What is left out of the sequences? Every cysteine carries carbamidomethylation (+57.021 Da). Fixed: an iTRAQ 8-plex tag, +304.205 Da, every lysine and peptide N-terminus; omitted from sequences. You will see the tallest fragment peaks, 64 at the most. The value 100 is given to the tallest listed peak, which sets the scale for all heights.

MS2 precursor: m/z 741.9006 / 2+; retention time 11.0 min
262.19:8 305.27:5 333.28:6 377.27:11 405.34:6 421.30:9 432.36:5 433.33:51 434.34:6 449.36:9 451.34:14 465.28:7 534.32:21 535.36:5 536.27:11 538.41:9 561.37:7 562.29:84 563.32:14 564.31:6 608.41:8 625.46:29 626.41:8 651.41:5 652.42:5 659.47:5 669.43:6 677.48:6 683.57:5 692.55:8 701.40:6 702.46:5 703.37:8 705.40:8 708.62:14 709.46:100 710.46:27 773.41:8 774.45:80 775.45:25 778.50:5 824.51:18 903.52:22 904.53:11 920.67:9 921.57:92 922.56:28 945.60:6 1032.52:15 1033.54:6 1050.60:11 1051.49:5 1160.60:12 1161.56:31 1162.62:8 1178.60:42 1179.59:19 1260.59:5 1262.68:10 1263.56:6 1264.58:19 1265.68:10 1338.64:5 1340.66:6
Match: QEPN(+0.98)GNSK [0.98]
Formula: C48[13C]14H103N17[15N]2O22
Calculated mass: 1481.7935 Da
Mass error: -4.6 ppm
Bonds covered: 7 of 7
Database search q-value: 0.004
From protein: Transmembrane protein 87A (Predicted) (Tmem87a, A6HPI7)
Measured neutral mass: 1481.787 Da
Stretches of unproven order: none
Fragment annotation:
262.19 8 ?
305.27 5 ?
333.28 6 ?
377.27 11 ?
405.34 6 a1
421.30 9 ?
432.36 5 ?
433.33 51 b1
434.34 6 ?
449.36 9 ?
451.34 14 y1
465.28 7 ?
534.32 21 a2
535.36 5 ?
536.27 11 ?
538.41 9 y2
561.37 7 ?
562.29 84 b2
563.32 14 b2 isotope
564.31 6 ?
608.41 8 ?
625.46 29 ?
626.41 8 ?
651.41 5 ?
652.42 5 y3
659.47 5 b3
669.43 6 ?
677.48 6 ?
683.57 5 ?
692.55 8 y4-NH3
701.40 6 ?
702.46 5 ?
703.37 8 ?
705.40 8 ?
708.62 14 ?
709.46 100 y4
710.46 27 y4 isotope
773.41 8 ?
774.45 80 b4
775.45 25 b4 isotope
778.50 5 ?
824.51 18 y5
903.52 22 y6-H2O
904.53 11 ?
920.67 9 ?
921.57 92 y6
922.56 28 y6 isotope
945.60 6 b6
1032.52 15 b7
1033.54 6 ?
1050.60 11 y7
1051.49 5 y7 isotope
1160.60 12 ?
1161.56 31 ?
1162.62 8 ?
1178.60 42 ?
1179.59 19 ?
1260.59 5 ?
1262.68 10 ?
1263.56 6 ?
1264.58 19 ?
1265.68 10 ?
1338.64 5 ?
1340.66 6 ?

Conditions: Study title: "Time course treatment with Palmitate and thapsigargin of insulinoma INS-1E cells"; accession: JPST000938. The sample under study is from Rattus rattus. Sample details: material: INS-1E insulinoma cells; strain: INS-1E. Digestion was done with trypsin. The instrument in this experiment was LTQ Orbitrap Velos; ions were fragmented by CID. Fragments were measured at unit resolution, so match them within 0.5 m/z.